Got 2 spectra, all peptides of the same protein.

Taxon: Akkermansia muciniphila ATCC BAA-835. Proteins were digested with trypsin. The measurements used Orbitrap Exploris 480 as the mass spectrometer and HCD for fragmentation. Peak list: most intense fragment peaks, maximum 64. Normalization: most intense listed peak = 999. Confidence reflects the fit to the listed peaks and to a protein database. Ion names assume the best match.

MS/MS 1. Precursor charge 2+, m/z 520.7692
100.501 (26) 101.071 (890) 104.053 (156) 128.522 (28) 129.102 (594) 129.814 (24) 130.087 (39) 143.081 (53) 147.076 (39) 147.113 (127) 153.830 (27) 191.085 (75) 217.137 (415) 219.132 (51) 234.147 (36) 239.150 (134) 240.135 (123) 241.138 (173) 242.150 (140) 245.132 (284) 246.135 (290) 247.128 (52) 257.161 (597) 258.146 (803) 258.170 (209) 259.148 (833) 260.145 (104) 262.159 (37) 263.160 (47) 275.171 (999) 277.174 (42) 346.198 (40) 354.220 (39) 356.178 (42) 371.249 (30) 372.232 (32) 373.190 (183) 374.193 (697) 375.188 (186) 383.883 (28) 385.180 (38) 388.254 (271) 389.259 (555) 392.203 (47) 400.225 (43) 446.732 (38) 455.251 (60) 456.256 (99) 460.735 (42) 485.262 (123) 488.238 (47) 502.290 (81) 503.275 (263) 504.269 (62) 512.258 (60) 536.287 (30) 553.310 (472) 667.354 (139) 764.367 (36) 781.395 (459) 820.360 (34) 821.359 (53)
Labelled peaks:
- y4, 456.26
- y5, 553.31
- y6, 667.35
- y7, 781.40
- y8^2, 455.25
- b2, 260.15
- b3, 374.19
- b4, 488.24
- b7^2, 385.18
- y5-NH3, 536.29
- y7-NH3, 764.37
- y8-NH3^2, 446.73
- b3-H2O, 356.18
- prec-NH3^2, 512.26
- imm. M, 104.05
Assignment: MKNNPPSPR - firm

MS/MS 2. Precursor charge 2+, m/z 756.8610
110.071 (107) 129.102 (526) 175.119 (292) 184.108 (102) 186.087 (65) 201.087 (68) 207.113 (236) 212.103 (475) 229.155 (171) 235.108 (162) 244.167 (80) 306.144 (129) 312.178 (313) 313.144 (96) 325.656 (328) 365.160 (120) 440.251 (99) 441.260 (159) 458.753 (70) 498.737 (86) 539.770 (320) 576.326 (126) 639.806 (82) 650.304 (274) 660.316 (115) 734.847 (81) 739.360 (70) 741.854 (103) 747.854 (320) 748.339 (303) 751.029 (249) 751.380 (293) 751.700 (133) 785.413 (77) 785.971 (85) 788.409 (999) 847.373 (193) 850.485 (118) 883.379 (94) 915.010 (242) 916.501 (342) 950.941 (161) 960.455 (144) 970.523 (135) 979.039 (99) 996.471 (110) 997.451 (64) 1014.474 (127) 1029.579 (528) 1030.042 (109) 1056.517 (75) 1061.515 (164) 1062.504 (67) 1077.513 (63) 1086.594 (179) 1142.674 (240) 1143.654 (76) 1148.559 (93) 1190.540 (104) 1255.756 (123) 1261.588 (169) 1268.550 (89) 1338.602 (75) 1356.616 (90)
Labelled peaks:
- y1, 175.12
- y3, 365.16
- y5, 650.30
- y9^2, 539.77
- y11^2, 639.81
- b2, 235.11
- b3, 306.14
- b10, 1148.56
- b12, 1338.60
- y7-NH3, 847.37
- y8-NH3, 960.46
- y10-NH3, 1190.54
- y11-NH3, 1261.59
- a2, 207.11
- prec-H2O^2, 747.85
- prec-NH3^2, 748.34
Assignment: SFAETLVDRECSR - firm

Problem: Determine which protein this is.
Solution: Sun protein (Amuc_0561, B2UP28).

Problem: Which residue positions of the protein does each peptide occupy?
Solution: MKNNPPSPR (1-9), SFAETLVDRECSR (24-36).

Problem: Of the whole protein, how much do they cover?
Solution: 22 of 412 residues (5%).